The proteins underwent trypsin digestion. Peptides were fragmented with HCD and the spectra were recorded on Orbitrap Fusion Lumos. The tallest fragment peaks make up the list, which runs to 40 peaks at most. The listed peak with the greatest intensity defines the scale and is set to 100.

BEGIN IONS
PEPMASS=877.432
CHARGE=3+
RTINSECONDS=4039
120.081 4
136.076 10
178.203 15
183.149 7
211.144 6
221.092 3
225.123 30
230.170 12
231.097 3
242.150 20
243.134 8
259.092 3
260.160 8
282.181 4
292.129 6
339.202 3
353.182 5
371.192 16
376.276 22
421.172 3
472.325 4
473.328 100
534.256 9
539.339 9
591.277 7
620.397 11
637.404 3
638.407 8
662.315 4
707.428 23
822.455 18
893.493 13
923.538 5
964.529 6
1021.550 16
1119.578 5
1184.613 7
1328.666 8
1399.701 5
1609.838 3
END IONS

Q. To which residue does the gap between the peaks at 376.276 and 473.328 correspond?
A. The interval measures 97.052 and matches proline (P), residue mass 97.053.

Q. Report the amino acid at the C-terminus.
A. Lysine, i.e. K.

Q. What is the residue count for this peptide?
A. 23 residues long.

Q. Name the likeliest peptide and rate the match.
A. [Acetyl]-SLQYGAEETPLAGSYGAADSFPK[TMT6plex] (very high)

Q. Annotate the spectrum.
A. 376.276: y1+, 473.328: y2+, 620.397: y3+, 707.428: y4+, 822.455: y5+, 893.493: y6+, 964.529: y7+, 1021.550: y8+, 1184.613: y9+, 1328.666: y11+, 1399.701: y12+, 1609.838: y14+, 243.134: b2+, 371.192: b3+, 534.256: b4+, 591.277: b5+, 662.315: b6+, 225.123: b2-H2O+, 353.182: b3-H2O+, 183.149: internal PL-CO, 211.144: internal PL, 221.092: internal YG, 231.097: internal ET, 242.150: internal LQ, 259.092: internal EE, 282.181: internal PLA, 292.129: internal QY, 339.202: internal PLAG, 421.172: internal YGAE, 120.081: immonium F, 136.076: immonium Y, 230.170: whole tag